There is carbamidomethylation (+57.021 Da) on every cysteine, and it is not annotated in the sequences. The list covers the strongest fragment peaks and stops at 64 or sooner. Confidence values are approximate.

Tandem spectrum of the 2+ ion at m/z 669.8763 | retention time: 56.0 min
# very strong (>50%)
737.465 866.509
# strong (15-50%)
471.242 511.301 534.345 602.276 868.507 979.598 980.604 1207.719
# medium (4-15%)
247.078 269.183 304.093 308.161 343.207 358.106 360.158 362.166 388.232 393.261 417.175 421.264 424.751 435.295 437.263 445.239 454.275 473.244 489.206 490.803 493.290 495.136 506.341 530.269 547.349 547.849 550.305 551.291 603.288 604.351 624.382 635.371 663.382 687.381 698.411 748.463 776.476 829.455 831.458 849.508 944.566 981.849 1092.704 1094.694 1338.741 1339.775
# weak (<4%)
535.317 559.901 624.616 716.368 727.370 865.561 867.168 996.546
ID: MDILELLGHIGK, secure, 99%
Calculated mass: 1337.7377 Da | Mass error: +0.3 ppm | Explained intensity: 47% | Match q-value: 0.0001 | From protein: Peptidyl-prolyl cis-trans isomerase (BKM63_22940, A0A1J7BM28) | Location: 1-12 | Species: Flavobacterium johnsoniae | Measured neutral mass: 1337.738 Da | Order not fixed by the main ion series: H9-K12
Peaks accounted for: 247.078 = b2, 360.158 = b3, 424.751 = y8-H2O++, 454.275 = y4, 471.242 = int. DILE, 473.244 = b4, 511.301 = y5, 602.276 = b5, 604.351 = y11++, 624.382 = y6, 737.465 = y7, 866.509 = y8, 979.598 = y9, 1207.719 = y11, 1338.741 = p

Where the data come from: Organism(s): Flavobacterium johnsoniae. Proteolysis: trypsin. Measured on timsTOF Pro.